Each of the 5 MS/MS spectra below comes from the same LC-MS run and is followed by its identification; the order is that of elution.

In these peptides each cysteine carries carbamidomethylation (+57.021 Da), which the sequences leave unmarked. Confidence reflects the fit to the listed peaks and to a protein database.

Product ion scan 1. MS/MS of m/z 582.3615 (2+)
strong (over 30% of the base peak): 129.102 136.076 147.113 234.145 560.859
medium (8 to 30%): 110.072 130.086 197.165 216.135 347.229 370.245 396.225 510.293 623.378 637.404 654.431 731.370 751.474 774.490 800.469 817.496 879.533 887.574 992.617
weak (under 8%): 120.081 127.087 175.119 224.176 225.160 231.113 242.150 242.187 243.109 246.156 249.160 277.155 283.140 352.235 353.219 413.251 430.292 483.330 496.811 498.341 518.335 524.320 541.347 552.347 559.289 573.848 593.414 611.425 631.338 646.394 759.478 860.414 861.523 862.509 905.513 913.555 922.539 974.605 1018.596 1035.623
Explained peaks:
- 129.102: y1-H2O
- 234.145: y2
- 136.076: immonium Y
- 147.113: y1
- 130.086: y1-NH3
- 216.135: y2-H2O
- 879.533: y7
- 992.617: y8
- 510.293: y4
- 347.229: y3
- 623.378: y5
- 370.245: internal-LQK
- 751.474: y6
- 654.431: b5
- 396.225: b3-NH3
- 637.404: b5-NH3
- 817.496: b6
- 800.469: b6-NH3
- 242.187: internal-KL
- 524.320: b4-NH3
- 413.251: b3
- 862.509: y7-NH3
- 249.160: internal-LY-CO
- 573.848: precursor-NH3^2
- 277.155: internal-LY
- 242.150: internal-LQ
- 974.605: y8-H2O
- 861.523: y7-H2O
- 541.347: b4
- 518.335: internal-KLYI
- 496.811: y8^2
- 483.330: internal-LQKL
- 913.555: b7-NH3
Best match: [+43.0058]-KLQKLYISK 99%

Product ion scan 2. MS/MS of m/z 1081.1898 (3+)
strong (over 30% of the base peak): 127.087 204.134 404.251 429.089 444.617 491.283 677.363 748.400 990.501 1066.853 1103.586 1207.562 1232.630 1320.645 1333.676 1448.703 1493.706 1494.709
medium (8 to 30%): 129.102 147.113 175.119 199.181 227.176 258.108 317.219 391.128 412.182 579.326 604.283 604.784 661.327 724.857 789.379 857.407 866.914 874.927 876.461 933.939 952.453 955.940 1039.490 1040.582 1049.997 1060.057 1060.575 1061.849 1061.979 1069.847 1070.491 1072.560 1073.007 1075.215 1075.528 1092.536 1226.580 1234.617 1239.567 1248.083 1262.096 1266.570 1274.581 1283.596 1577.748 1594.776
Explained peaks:
- 491.283: y5
- 990.501: y9
- 204.134: y2
- 1333.676: y12
- 1494.709: y13 13C
- 677.363: y6
- 1103.586: y10
- 404.251: y4
- 1207.562: b11
- 1320.645: b12
- 1493.706: y13
- 1232.630: y11
- 748.400: y7
- 1448.703: b13
- 876.461: y8
- 317.219: y3
- 789.379: b14^2
- 604.784: b11^2 13C
- 724.857: b13^2
- 1577.748: b14
- 579.326: b5
- 604.283: b11^2
- 129.102: y1-H2O
- 1092.536: b10
- 874.927: b15^2
- 147.113: y1
- 1283.596: y22^2
- 199.181: a2
- 1274.581: b22-NH3^2
- 227.176: b2
- 258.108: internal-QE
- 952.453: y16-H2O^2
- 391.128: internal-CTE
Best match: LIQSHPESAEDLQEK[+43.0058]CTELNQAWSSLGK 99%

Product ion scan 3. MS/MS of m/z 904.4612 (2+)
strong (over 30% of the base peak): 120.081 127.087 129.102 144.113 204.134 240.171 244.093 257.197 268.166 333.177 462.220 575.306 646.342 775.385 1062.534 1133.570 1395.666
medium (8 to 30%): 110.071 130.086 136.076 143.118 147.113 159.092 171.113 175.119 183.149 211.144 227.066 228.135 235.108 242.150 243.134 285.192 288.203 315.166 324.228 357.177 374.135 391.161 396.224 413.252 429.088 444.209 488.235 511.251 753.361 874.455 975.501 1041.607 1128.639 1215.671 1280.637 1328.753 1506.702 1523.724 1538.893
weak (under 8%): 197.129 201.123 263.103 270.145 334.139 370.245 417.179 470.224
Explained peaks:
- 1062.534: y10
- 1133.570: y11
- 646.342: y6
- 244.093: internal-QD
- 462.220: y4
- 775.385: y7
- 257.197: a2
- 268.166: b2-NH3
- 333.177: y3
- 1395.666: y13
- 129.102: y1-H2O
- 120.081: immonium F
- 575.306: y5
- 144.113: a1
- 204.134: y2
- 1280.637: y12
- 874.455: y8
- 975.501: y9
- 285.192: b2
- 396.224: b3-NH3
- 511.251: b4-NH3
- 147.113: y1
- 315.166: y3-H2O
- 357.177: internal-LQD
- 444.209: y4-H2O
- 242.150: internal-LQ
- 391.161: internal-QDF
- 1506.702: y14-NH3
- 1523.724: y14
- 130.086: y1-NH3
- 243.134: internal-LE
- 413.252: b3
- 753.361: y14-H2O^2
- 235.108: internal-DF-CO
- 334.139: internal-DFA
- 201.123: internal-TV
- 263.103: internal-DF
Best match: [+43.0058]-KLQDFASTVEALEEGK 90% / K[+43.0058]LQDFASTVEALEEGK 5%
These differ only in where the modification sits.

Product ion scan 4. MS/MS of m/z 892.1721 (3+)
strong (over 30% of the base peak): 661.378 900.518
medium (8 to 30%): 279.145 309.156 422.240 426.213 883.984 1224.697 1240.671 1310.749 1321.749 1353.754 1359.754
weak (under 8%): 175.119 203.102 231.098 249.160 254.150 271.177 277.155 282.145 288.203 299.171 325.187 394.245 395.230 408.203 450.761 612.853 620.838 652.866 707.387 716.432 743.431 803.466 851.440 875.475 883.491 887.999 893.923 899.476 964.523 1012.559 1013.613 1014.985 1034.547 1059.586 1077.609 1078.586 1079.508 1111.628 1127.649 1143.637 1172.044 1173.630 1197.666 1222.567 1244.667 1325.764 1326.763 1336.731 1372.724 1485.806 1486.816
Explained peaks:
- 661.378: y12^2
- 900.518: y8
- 1353.754: b11
- 1321.749: y12
- 1224.697: y11
- 1240.671: b10
- 422.240: internal-IPPN
- 309.156: internal-PPN
- 277.155: internal-YI
- 450.761: y8^2
- 249.160: internal-YI-CO
- 620.838: b10^2
- 288.203: y2
- 883.491: y8-NH3
- 612.853: y11^2
- 1111.628: b9
- 1336.731: b11-NH3
- 652.866: y12-NH3^2
- 271.177: y2-NH3
- 1012.559: b8
- 803.466: y7
- 1127.649: y10
- 899.476: b7
- 175.119: y1
- 325.187: internal-PNL
- 1326.763: a11 13C
- 1325.764: a11
- 887.999: b15^2
- 716.432: y6
Best match: [+43.0058]-LYISKNHLVEIPPNLPSSLVELR 95%

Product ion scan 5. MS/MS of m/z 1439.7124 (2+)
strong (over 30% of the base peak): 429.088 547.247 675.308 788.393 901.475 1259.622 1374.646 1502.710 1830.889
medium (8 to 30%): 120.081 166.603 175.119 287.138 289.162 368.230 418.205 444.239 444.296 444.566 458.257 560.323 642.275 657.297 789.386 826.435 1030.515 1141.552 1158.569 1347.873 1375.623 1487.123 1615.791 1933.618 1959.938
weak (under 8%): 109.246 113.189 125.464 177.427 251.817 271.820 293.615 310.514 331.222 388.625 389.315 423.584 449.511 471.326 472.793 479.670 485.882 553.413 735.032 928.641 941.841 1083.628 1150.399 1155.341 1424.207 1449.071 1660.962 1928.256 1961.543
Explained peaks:
- 1259.622: y10
- 788.393: y6
- 1374.646: y11
- 675.308: y5
- 901.475: y7
- 547.247: y4
- 1830.889: y15
- 1502.710: y12
- 418.205: y3
- 1615.791: y13
- 289.162: y2
- 1030.515: y8
- 368.230: b3-H2O
- 657.297: y5-H2O
- 1158.569: y9
- 1959.938: y16
- 175.119: y1
- 120.081: immonium F
- 1141.552: y9-NH3
Best match: [+43.0058]-LTKDFSALESQLQDTQELLQEENR 85% / LTK[+43.0058]DFSALESQLQDTQELLQEENR 15%
These differ only in where the modification sits.

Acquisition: Source species: Homo sapiens. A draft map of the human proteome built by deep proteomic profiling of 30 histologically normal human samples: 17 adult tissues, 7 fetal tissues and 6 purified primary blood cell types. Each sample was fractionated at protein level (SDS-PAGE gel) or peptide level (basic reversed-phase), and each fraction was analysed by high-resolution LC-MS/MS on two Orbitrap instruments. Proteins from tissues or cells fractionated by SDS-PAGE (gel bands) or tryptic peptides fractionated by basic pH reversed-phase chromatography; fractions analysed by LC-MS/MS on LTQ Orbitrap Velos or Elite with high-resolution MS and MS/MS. Sample details: clinical group: histologically normal; time: adult; material: adrenal gland; extract: SDS-PAGE gel protein fractionation; method: gel fractionation, LTQ Orbitrap Velos; fraction: 01. Protease for the digest: trypsin. The experiment used HCD for fragmentation.